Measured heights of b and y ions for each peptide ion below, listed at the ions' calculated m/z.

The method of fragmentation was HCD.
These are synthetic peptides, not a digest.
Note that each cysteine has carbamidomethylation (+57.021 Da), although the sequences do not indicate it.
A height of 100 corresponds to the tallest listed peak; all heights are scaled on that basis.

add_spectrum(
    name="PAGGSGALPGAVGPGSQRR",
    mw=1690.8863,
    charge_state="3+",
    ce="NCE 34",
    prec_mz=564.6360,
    ms2={
    169.0972: (20, "b2"),
    175.1190: (10, "y1"),
    226.1186: (11, "b3"),
    283.1401: (4, "b4"),
    379.2068: (2, "y7^2"),
    492.7703: (2, "y10^2"),
    498.2307: (3, "b7"),
    541.2967: (31, "y11^2"),
    597.8387: (6, "y12^2"),
    611.3148: (3, "b8"),
    633.3573: (3, "y13^2"),
    661.8680: (18, "y14^2"),
    700.3849: (5, "y6"),
    705.3840: (10, "y15^2"),
    733.8948: (16, "y16^2"),
    762.4055: (100, "y17^2"),
    797.9241: (74, "y18^2"),
    1081.5861: (3, "y11")
}
)

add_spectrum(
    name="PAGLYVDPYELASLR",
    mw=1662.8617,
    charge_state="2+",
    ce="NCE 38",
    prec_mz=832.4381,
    ms2={
    169.0972: (22, "b2"),
    175.1190: (13, "y1"),
    226.1186: (52, "b3"),
    288.2030: (2, "y2"),
    339.2027: (21, "b4"),
    375.2350: (3, "y3"),
    426.2347: (2, "y7^2"),
    446.2722: (2, "y4"),
    502.2660: (7, "b5"),
    559.3562: (8, "y5"),
    688.3988: (2, "y6"),
    716.3614: (2, "b7"),
    851.4622: (2, "y7"),
    948.5149: (100, "y8"),
    1063.5419: (12, "y9"),
    1162.6102: (11, "y10"),
    1325.6736: (12, "y11"),
    1495.7792: (5, "y13")
}
)

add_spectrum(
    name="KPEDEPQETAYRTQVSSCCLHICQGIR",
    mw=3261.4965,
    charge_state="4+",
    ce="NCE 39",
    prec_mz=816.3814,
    ms2={
    175.1190: (67, "y1"),
    226.1550: (26, "b2"),
    288.2030: (7, "y2"),
    345.2245: (16, "y3"),
    355.1976: (9, "b3"),
    442.2320: (34, "y7^2"),
    470.2245: (13, "b4"),
    473.2831: (17, "y4"),
    578.7893: (5, "y9^2"),
    599.2672: (20, "b5"),
    633.3137: (94, "y5"),
    745.8367: (8, "y12^2"),
    746.3978: (100, "y6"),
    795.3709: (5, "y13^2"),
    824.3785: (7, "b7"),
    837.3919: (5, "b14^2"),
    877.4040: (6, "b22^3"),
    883.4567: (82, "y7"),
    886.9261: (7, "b15^2"),
    888.7528: (19, "y22^3"),
    930.4421: (5, "b16^2"),
    996.5408: (21, "y8"),
    1045.4745: (6, "y26^3"),
    1054.4688: (6, "b9"),
    1069.5062: (7, "y17^2"),
    1105.0248: (11, "y18^2"),
    1155.5486: (17, "y19^2"),
    1220.0699: (17, "y20^2"),
    1284.0992: (11, "y21^2"),
    1316.6021: (9, "y10"),
    1332.6256: (26, "y22^2"),
    1397.1469: (7, "y23^2"),
    1403.6340: (7, "y11"),
    1490.6661: (13, "y12")
}
)

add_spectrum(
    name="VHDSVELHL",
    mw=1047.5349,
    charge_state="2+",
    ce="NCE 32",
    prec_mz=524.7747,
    ms2={
    132.1019: (3, "y1"),
    237.1346: (76, "b2"),
    269.1608: (78, "y2"),
    334.1559: (3, "b6^2"),
    352.1616: (15, "b3"),
    382.2449: (18, "y3"),
    439.1936: (8, "b4"),
    459.2274: (10, "b8^2"),
    475.2405: (100, "y8^2"),
    511.2875: (7, "y4"),
    538.2620: (5, "b5"),
    610.3559: (4, "y5"),
    667.3046: (23, "b6"),
    697.3879: (16, "y6"),
    780.3887: (19, "b7"),
    812.4149: (46, "y7"),
    917.4476: (1, "b8"),
    949.4738: (3, "y8")
}
)

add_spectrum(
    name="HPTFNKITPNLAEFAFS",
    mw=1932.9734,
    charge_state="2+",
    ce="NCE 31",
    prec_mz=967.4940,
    ms2={
    106.0499: (1, "y1"),
    235.1190: (100, "b2"),
    253.1183: (17, "y2"),
    324.1554: (2, "y3"),
    336.1666: (2, "b3"),
    471.2238: (3, "y4"),
    483.2350: (3, "b4"),
    575.8038: (1, "b10^2"),
    597.2780: (4, "b5"),
    632.3458: (6, "b11^2"),
    667.8644: (10, "b12^2"),
    669.3586: (2, "y12^2"),
    725.3729: (4, "b6"),
    732.3857: (25, "b13^2"),
    805.9199: (13, "b14^2"),
    838.4570: (4, "b7"),
    841.4385: (12, "b15^2"),
    914.9727: (2, "b16^2"),
    939.5047: (12, "b8"),
    995.4833: (5, "y9"),
    1096.5310: (2, "y10"),
    1150.6003: (2, "b10"),
    1263.6844: (3, "b11"),
    1334.7216: (4, "b12"),
    1463.7642: (3, "b13"),
    1681.8696: (1, "b15"),
    1699.8690: (2, "y15")
}
)

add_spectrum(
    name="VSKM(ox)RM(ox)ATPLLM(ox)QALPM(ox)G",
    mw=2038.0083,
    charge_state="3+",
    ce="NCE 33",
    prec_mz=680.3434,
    ms2={
    187.1077: (1, "b2"),
    223.0747: (23, "y2"),
    320.1275: (100, "y3"),
    433.2115: (4, "y4"),
    469.2333: (2, "b8^2"),
    517.7597: (1, "b9^2"),
    574.3018: (9, "b10^2"),
    618.3392: (1, "b5"),
    630.8438: (13, "b11^2"),
    704.3615: (12, "b12^2"),
    768.3907: (9, "b13^2"),
    803.9093: (7, "b14^2"),
    836.4117: (1, "b7"),
    860.4514: (3, "b15^2"),
    937.4594: (5, "b8"),
    1147.5962: (3, "b10"),
    1260.6803: (4, "b11")
}
)

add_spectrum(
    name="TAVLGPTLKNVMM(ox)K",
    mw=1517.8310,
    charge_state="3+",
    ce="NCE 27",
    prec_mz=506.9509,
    ms2={
    147.1128: (9, "y1"),
    173.0921: (48, "b2"),
    272.1605: (22, "b3"),
    294.1482: (5, "y2"),
    385.2445: (1, "b4"),
    425.1887: (5, "y3"),
    539.2934: (18, "y9^2"),
    567.8041: (77, "y10^2"),
    624.3461: (100, "y11^2"),
    638.3000: (6, "y5"),
    673.8804: (97, "y12^2"),
    709.3989: (16, "y13^2"),
    766.3950: (6, "y6"),
    879.4791: (2, "y7"),
    1134.6010: (3, "y10")
}
)

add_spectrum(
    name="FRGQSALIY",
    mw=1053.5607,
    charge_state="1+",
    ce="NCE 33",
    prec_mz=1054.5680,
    ms2={
    304.1768: (64, "b2"),
    361.1983: (46, "b3"),
    647.3260: (37, "b6"),
    760.4100: (89, "b7"),
    873.4941: (100, "b8")
}
)

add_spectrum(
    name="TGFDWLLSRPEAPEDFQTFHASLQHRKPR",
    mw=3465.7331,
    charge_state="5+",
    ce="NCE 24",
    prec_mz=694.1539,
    ms2={
    159.0764: (82, "b2"),
    175.1190: (4, "y1"),
    272.1717: (16, "y2"),
    306.1448: (57, "b3"),
    410.5706: (10, "y10^3"),
    421.1718: (100, "b4"),
    459.5934: (6, "y11^3"),
    493.2760: (9, "y12^3"),
    511.3043: (5, "y8^2"),
    535.9622: (7, "y13^3"),
    538.7798: (35, "b9^2"),
    546.8229: (21, "y9^2"),
    584.9850: (44, "y14^3"),
    607.2511: (51, "b5"),
    615.3524: (40, "y10^2"),
    623.3273: (9, "y15^3"),
    666.3416: (6, "y16^3"),
    687.3461: (25, "b12^2"),
    688.8865: (36, "y11^2"),
    698.6924: (76, "y17^3"),
    720.3351: (45, "b6"),
    722.3715: (22, "y18^3"),
    739.4104: (52, "y12^2"),
    765.3857: (6, "y19^3"),
    797.7366: (83, "y20^3"),
    803.4397: (18, "y13^2"),
    833.4192: (16, "b7"),
    849.7703: (8, "y21^3"),
    876.9739: (8, "y14^2"),
    878.7810: (39, "y22^3"),
    916.4756: (57, "y23^3"),
    954.1703: (39, "y24^3"),
    995.4707: (8, "b17^2"),
    1016.1968: (10, "y25^3"),
    1047.5350: (15, "y17^2"),
    1054.5391: (10, "y26^3"),
    1076.5524: (7, "b9"),
    1083.0536: (6, "y18^2")
}
)

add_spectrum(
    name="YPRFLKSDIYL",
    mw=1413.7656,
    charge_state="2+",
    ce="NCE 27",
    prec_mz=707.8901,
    ms2={
    132.1019: (5, "y1"),
    295.1652: (47, "y2"),
    408.2493: (2, "y3"),
    417.2245: (3, "b3"),
    446.7556: (3, "b7^2"),
    504.2691: (42, "b8^2"),
    560.8111: (81, "b9^2"),
    564.2929: (3, "b4"),
    626.3585: (7, "y10^2"),
    642.3428: (100, "b10^2"),
    677.3770: (25, "b5"),
    738.4033: (4, "y6"),
    805.4719: (24, "b6"),
    892.5040: (4, "b7"),
    1007.5309: (34, "b8"),
    1120.6150: (44, "b9")
}
)